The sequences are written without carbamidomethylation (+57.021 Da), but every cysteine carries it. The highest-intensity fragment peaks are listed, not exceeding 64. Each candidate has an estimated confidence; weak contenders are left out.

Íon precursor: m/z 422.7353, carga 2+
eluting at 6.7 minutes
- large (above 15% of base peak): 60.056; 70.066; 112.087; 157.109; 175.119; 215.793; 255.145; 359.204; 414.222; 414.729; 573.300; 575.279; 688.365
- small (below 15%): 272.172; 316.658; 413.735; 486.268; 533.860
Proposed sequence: RLSESPR (confidence 0.99)
Precursor mass error: -0.3 ppm | Bond coverage: 5 of 6 | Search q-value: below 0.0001 | Protein: Proteasome-associated ATPase (arc, Q0RLU1) | Position in protein: 51-57 | Protein's organism: Frankia alni | Observed mass: 843.456 Da | Order not shown by the fragments: S3-E4
Assignments: 175.119 y1, 272.172 y2, 359.204 y3, 575.279 y5, 688.365 y6, 486.268 b4, 573.300 b5, 157.109 y1-H2O, 255.145 y2-NH3, 413.735 precursor-H2O^2+, 414.222 precursor-NH3^2+, 70.066 imm P, 112.087 imm R-NH3

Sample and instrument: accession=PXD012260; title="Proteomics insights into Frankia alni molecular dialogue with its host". The origin of the sample is Frankia alni ACN14a. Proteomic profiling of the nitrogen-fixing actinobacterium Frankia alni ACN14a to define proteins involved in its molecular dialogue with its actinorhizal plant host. Protein cleavage by trypsin. Instrument for these spectra: Q Exactive.